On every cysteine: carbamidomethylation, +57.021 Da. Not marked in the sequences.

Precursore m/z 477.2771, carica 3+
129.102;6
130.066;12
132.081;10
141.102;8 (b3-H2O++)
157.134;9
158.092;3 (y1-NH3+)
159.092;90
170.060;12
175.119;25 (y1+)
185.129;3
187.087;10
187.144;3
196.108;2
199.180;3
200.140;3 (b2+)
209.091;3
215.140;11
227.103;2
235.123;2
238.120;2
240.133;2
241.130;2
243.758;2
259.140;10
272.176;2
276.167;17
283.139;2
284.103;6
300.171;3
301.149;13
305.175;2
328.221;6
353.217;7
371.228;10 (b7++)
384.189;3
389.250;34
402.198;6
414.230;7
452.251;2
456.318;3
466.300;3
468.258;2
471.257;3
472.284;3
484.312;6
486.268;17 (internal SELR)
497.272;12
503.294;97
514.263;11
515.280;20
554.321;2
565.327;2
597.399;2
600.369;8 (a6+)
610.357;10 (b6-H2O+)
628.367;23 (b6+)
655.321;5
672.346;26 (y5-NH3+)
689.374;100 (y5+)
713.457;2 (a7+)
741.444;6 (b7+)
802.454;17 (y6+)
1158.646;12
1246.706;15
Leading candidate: AKVISELRETQR
Match confidence: moderate, 65%
Observed mass: 1428.809 Da

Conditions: Species sampled: Verticillium dahliae JR2. Sample conditions: strain: JR2; material: mycelium; medium: simulated xylem medium; time: 2 days; extract: GFP pull-down eluate. Digestion enzyme: trypsin. Acquired on Q Exactive HF. Fragment peaks have been charge-reduced to 1+ wherever their charge could be determined.